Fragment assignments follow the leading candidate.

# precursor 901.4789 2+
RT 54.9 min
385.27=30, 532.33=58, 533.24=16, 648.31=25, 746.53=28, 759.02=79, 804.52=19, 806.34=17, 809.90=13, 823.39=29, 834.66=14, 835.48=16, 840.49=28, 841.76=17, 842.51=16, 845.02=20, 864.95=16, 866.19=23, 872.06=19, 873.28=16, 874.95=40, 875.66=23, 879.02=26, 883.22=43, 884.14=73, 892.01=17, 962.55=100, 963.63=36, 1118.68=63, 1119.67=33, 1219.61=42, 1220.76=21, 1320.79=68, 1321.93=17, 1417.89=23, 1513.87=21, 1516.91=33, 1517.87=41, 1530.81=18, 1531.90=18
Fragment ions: 385.27 -> y3+ +LPR, 532.33 -> y4+ +F, 746.53 -> y6+ +TI, 875.66 -> y7+ +E, 962.55 -> y8+ +S, 1118.68 -> y10+ +GV, 1219.61 -> y11+ +T, 1320.79 -> y12+ +T, 1516.91 -> y14+ +PV, 759.02 -> y14++, 840.49 -> b9+, 1417.89 -> b14+, 1530.81 -> b15+ +L, 835.48 -> y16-H2O++, 823.39 -> b9-NH3+, 1513.87 -> b15-NH3+, 533.24 -> y4+ isotope, 963.63 -> y8+ isotope, 1119.67 -> y10+ isotope, 1220.76 -> y11+ isotope, 1321.93 -> y12+ isotope, 1531.90 -> b15+ isotope
Match: NGNPVTTGVSETIFLPR
Estimated probability: 99%
Next best: none close
PTMs: none
Monoisotopic mass: 1800.9370 Da
Mass error: +3.5 ppm
Cleavages seen: 10 of 16
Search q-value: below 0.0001
Precursor neutral mass: 1800.943 Da

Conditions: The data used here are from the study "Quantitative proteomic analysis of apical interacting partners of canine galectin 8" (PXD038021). The sample material stems from Canis lupus familiaris. Cleaved with trypsin. Fragmentation was carried out by CID, with LTQ Orbitrap Elite as the instrument. MS2 resolution: low (0.5 m/z tolerance).